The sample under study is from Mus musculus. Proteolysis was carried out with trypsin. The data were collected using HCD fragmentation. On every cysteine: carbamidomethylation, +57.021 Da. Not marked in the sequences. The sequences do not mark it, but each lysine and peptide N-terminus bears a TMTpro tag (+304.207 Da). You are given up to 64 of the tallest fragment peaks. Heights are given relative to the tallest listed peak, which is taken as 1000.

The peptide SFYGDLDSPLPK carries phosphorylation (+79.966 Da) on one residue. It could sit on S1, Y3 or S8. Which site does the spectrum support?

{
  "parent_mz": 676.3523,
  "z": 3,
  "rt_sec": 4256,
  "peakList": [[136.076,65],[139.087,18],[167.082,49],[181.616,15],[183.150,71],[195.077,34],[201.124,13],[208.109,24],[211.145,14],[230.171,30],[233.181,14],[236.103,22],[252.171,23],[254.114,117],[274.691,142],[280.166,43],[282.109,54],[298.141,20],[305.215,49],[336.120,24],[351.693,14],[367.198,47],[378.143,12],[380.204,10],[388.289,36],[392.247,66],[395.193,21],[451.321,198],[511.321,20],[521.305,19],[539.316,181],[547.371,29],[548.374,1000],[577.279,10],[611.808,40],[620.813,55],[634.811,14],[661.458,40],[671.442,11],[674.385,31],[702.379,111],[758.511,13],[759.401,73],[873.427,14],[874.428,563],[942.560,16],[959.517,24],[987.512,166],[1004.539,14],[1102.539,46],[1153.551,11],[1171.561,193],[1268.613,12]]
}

S8 is the site: SFYGDLDS(ph)PLPK. The signal assigned to b3 at 702.379, b5 at 874.428 and b6 at 987.512 is compatible with S8 and not with Y3. Looking at b2 at 539.316, b5 at 874.428 and b6 at 987.512, the match is with S8, not with S1.

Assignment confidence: 99%
Labelled peaks:
136.076  Y immonium
183.150  int(PL-CO)
211.145  int(PL)
274.691  y2++
305.215  cleaved tag
336.120  int(YGD)
378.143  int(S(ph)PL)
392.247  b1
451.321  y1
511.321  a2
521.305  b2-H2O
539.316  b2
548.374  y2
661.458  y3
674.385  a3
702.379  b3
758.511  y4
759.401  b4
874.428  b5
942.560  y6-H3PO4
959.517  a6
987.512  b6
1102.539  b7
1171.561  b8-H3PO4
1268.613  b9-H3PO4